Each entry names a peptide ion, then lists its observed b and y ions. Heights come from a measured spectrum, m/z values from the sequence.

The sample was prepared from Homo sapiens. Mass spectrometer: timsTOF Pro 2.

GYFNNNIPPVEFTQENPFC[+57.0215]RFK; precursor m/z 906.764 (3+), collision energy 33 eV
<peaks>
368.160:31 <b3>
482.203:41 <b4>
596.246:27 <b5>
613.293:55 <y9++>
710.289:27 <b6>
737.351:51 <y11++>
801.872:39 <y12++>
823.373:85 <b7>
854.434:36 <y6>
899.933:37 <y14++>
920.426:27 <b8>
948.459:100 <y15++>
1005.001:26 <y16++>
1062.023:99 <y17++>
1116.547:26 <b10>
1119.044:32 <y18++>
1176.066:42 <y19++>
1225.578:10 <y9>
1249.600:13 <y20++>
1473.694:24 <y11>
</peaks>

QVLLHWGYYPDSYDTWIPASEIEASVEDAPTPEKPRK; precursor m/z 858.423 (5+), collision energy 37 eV
<peaks>
341.218:76 <b3>
377.732:78 <y6++>
476.782:70 <y8++>
634.336:59 <y11++>
730.354:78 <b12++>
762.904:75 <y14++>
777.441:48 <b6>
811.886:39 <b13++>
827.426:59 <y15++>
883.968:46 <y16++>
919.923:67 <b15++>
952.557:37 <y8>
1012.963:100 <b16++>
1023.595:35 <y9>
1027.524:59 <y19++>
1069.505:44 <b17++>
1076.050:77 <y20++>
1160.589:48 <b9>
</peaks>

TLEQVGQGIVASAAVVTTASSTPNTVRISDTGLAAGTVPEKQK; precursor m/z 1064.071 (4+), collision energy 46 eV
<peaks>
472.240:53 <b4>
571.309:61 <b5>
628.330:65 <b6>
650.367:74 <y13++>
756.389:38 <b7>
813.410:68 <b8>
829.478:54 <y7>
926.494:32 <b9>
957.536:57 <y9>
1025.563:9 <b10>
1091.595:100 <y21++>
1096.600:36 <b11>
1142.119:7 <y22++>
1183.632:45 <b12>
1229.151:74 <y24++>
1264.669:97 <y25++>
1315.193:35 <y26++>
1365.717:62 <y27++>
1415.251:73 <y28++>
1464.786:71 <y29++>
1579.339:33 <y32++>
</peaks>

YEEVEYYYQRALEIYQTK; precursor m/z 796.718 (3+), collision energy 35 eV
<peaks>
293.113:21 <b2>
376.219:16 <y3>
422.156:20 <b3>
521.224:25 <b4>
539.282:23 <y4>
561.319:21 <y9++>
625.349:20 <y10++>
650.267:14 <b5>
652.366:13 <y5>
706.880:31 <y11++>
712.312:23 <b10++>
747.830:28 <b11++>
781.409:14 <y6>
788.412:31 <y12++>
804.372:24 <b12++>
813.330:12 <b6>
868.894:17 <b13++>
869.944:16 <y13++>
894.493:28 <y7>
925.436:12 <b14++>
934.465:40 <y14++>
983.999:30 <y15++>
1048.520:100 <y16++>
1113.042:17 <y17++>
1121.631:11 <y9>
1139.457:15 <b8>
</peaks>